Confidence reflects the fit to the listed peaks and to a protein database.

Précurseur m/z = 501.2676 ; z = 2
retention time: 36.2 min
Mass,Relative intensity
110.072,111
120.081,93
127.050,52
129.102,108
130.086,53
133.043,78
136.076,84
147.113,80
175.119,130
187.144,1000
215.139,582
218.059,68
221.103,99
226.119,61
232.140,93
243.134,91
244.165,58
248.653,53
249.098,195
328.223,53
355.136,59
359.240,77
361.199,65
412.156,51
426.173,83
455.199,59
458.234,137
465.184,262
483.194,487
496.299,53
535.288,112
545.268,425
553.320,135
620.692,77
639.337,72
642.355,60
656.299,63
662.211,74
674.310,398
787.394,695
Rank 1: TLLESPEGR, 0.99
PTMs: none
Calculated monoisotopic mass: 1000.5189 Da
Intensity explained: 56%
Bond coverage: 6 of 8
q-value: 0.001
Source protein: Predicted DEAD-box-containing helicase (A0A0F7SW57)
Location: 328-336
Protein's organism: Phaffia rhodozyma
Stretches of unproven order: T1-L2, P6-E7
Annotation:
y1 175.119
a2 187.144
b2 215.139
y2 232.140
int. LE 243.134
b3 328.223
y4 458.234
y5 545.268
y6-H2O 656.299
y6 674.310
y7 787.394

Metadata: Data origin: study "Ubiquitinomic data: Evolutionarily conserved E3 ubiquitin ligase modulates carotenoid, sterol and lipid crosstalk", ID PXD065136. The origin of the sample is Phaffia rhodozyma. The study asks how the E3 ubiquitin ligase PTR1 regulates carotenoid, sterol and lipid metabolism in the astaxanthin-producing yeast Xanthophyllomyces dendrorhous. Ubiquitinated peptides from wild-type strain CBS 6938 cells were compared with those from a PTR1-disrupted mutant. Proteins were extracted from 12 h cultures in urea buffer, alkylated with iodoacetamide, digested with trypsin and desalted on C18. K-ε-GG peptides were enriched by antibody. Analysis used nanoLC C18 on a Q Exactive HF-X in positive mode, DDA top20 with HCD. Recorded for this sample: strain: CBS 6938; genotype: wild type; material: cells; time: 12 h culture; extract: K-ε-GG ubiquitin remnant peptide enrichment. Cleavage enzyme: trypsin. Acquisition details: instrument Q Exactive HF-X, fragmentation HCD.